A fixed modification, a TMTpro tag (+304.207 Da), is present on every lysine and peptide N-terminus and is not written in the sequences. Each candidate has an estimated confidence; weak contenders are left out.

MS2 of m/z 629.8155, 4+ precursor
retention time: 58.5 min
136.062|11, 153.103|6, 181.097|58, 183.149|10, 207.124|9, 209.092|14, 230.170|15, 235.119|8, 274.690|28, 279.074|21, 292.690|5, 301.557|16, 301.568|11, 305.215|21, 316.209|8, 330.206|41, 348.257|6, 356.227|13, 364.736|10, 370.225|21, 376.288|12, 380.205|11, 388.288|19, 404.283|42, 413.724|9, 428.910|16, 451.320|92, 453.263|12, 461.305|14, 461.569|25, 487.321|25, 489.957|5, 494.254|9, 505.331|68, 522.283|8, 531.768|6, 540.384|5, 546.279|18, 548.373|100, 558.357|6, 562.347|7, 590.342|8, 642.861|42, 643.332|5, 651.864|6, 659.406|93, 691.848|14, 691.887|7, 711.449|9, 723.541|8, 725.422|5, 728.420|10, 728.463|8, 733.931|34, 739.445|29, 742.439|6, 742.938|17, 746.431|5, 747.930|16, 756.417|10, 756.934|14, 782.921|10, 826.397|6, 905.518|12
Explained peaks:
451.320  y1
548.373  y2
274.690  y2²⁺
413.724  y4²⁺
404.283  b1
505.331  b2
739.445  b4
370.225  b4²⁺
316.209  y3-H3PO4²⁺
728.463  y4-H3PO4
364.736  y4-H3PO4²⁺
487.321  b2-H2O
905.518  b6-H3PO4
453.263  b6-H3PO4²⁺
691.848  b10-H3PO4²⁺
376.288  a1
711.449  a4
207.124  internal PH-CO
235.119  internal PH
279.074  internal PT[Phospho]
305.215  cleaved tag
Suggested sequence: VTPHPS[Phospho]PRGS[Phospho]PLPT[Phospho]PK
Conf.: 98%
PTMs: phosphorylation on S6, phosphorylation on S10 and phosphorylation on T14
Calculated monoisotopic mass: 2515.2288 Da
Mass error: +1.6 ppm
Bonds covered: 6 of 15
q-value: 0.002
Species: Mus musculus
Precursor neutral mass: 2515.233 Da
Order taken from the database: P3-H4, P5-L12, P13-T14

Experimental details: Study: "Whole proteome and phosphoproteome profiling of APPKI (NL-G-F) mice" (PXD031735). The analysed material came from Mus musculus. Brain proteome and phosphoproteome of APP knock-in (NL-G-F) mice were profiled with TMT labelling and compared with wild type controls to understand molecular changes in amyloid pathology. The protease here was trypsin. The mass spectrometer used was Q Exactive HF, with HCD as the fragmentation method.